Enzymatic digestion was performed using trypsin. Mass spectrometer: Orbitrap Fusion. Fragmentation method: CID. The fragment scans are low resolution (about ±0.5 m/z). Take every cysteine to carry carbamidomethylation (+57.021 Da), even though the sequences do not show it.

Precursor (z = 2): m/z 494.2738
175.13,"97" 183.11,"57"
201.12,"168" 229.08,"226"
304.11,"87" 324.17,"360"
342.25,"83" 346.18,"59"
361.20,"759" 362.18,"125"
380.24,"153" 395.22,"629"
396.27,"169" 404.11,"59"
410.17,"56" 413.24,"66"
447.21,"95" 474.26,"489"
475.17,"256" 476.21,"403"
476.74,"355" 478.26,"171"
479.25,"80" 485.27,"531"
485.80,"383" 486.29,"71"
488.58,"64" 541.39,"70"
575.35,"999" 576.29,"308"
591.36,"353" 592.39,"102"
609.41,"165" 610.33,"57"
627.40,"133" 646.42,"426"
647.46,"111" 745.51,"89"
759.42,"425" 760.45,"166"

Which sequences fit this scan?
- EVLATLGER (0.99)

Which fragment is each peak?
y1 175.13; y2 304.11; y3 361.20; y4 474.26; y5 575.35; y6 646.42; y7 759.42; y7++ 380.24; b2 229.08; b3 342.25; b4 413.24; b6 627.40; b4-H2O 395.22; b6-H2O 609.41; a2 201.12; b3-H2O or y6++ 324.17; precursor-H2O++ 485.27; y3 M+1 362.18; b4-H2O M+1 396.27; y5 M+1 576.29; b6-H2O M+1 610.33; y6 M+1 647.46; y7 M+1 760.45

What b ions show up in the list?
b2, b3, b4 and b6.

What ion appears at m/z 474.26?
At m/z 474.26: y4, corresponding to the last 4 residues (LGER), charge 1+.

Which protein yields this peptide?
ABC transporter domain-containing protein (AB1Y20_013293, A0AB34IN09), residues 553 to 561.